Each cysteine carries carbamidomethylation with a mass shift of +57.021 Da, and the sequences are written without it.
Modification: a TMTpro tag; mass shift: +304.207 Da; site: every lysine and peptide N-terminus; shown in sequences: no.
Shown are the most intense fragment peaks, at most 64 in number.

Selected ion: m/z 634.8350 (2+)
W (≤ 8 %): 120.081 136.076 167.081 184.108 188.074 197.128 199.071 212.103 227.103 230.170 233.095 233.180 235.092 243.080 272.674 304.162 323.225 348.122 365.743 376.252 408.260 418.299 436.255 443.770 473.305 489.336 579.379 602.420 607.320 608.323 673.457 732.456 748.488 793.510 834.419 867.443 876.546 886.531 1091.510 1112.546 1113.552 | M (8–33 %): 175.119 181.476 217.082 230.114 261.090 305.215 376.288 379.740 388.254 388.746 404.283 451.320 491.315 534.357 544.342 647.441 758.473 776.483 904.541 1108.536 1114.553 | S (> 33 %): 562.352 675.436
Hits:
1. MPEFGVER [0.90]
Modifications: only the fixed ones | Explained intensity: 7% | Bond coverage: 4 of 7 | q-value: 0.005 | Protein: Evolutionarily conserved signaling intermediate in Toll pathway, mitochondrial (Ecsit, Q9QZH6) | Protein's organism: Mus musculus | Observed mass: 1267.655 Da | Residues the ladder does not order: P2-E3, F4-V6
Explained peaks:
* 120.08 = immonium F
* 175.12 = y1
* 304.16 = y2
* 305.22 = tag ion
* 408.26 = a1
* 436.26 = b1
* 607.32 = y5

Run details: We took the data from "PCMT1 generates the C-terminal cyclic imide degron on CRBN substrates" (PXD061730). The study's record names Homo sapiens and Mus musculus. Conditions of this sample: run type: fraction series; material: hippocampus; tmt channels: wild type and Crbn knockout mice (4 each); fraction: 4. Proteolytic enzyme: trypsin. Precursors were fragmented using HCD; instrument: Orbitrap Eclipse.